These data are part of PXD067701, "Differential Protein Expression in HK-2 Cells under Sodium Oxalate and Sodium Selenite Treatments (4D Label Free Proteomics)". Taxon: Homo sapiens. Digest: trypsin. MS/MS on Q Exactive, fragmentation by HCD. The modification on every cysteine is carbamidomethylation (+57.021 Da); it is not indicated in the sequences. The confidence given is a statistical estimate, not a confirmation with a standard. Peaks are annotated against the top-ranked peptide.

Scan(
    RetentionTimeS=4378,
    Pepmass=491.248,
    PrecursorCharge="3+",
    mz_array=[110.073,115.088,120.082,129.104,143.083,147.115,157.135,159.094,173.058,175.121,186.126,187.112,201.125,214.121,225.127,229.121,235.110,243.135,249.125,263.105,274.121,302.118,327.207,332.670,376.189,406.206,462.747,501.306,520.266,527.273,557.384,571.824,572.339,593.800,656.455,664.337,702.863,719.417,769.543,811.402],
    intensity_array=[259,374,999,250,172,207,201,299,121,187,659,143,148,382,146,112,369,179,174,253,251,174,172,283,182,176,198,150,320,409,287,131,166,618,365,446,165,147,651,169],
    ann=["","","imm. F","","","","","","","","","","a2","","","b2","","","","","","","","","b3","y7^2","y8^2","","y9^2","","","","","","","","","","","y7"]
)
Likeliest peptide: DLFGDLPEPERSP, fair, 75%; alternatively another sequence or form, speculative, 25%